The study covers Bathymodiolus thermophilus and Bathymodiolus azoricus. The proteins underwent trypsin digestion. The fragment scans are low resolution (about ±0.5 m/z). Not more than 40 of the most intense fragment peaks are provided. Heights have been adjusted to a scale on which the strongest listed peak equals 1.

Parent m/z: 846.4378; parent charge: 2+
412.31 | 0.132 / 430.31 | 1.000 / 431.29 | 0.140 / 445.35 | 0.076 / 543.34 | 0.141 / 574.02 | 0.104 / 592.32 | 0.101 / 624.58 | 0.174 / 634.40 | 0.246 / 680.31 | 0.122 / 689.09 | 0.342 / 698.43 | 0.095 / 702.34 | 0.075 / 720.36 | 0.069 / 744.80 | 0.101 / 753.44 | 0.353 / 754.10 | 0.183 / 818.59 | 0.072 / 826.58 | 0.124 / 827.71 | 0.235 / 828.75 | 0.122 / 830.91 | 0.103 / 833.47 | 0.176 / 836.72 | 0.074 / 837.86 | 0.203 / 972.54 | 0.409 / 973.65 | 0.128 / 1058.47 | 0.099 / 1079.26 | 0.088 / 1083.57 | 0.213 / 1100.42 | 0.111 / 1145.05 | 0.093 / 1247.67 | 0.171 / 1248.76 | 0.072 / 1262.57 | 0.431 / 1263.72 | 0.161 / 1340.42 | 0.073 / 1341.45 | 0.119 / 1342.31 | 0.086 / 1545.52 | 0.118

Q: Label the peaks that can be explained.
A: 430.31 = y4; 634.40 = y6 +GF; 972.54 = y9 +KPL; 1100.42 = y10 +Q; 1247.67 = y11 +F; 624.58 = y11++; 689.09 = y12++ +E; 753.44 = y13++ +E; 445.35 = b4; 592.32 = b5 +F; 720.36 = b6 +Q; 1058.47 = b9 +KPL; 1262.57 = b11 +GF; 1545.52 = b14 +PGE; 412.31 = y4-H2O; 1083.57 = y10-NH3; 702.34 = b6-H2O; 431.29 = y4 isotope; 973.65 = y9 isotope; 1248.76 = y11 isotope; 1263.72 = b11 isotope

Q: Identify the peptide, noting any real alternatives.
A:
1. SVEEFQKPLGFPGEK: secure, 99%

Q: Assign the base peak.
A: m/z 430.31 corresponds to y4, i.e. the last 4 residues (PGEK), charge 1+.

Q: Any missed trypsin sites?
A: No site was missed.

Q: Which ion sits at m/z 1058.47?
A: For m/z 1058.47, the assignment is b9: the first 9 residues (SVEEFQKPL), charge 1+.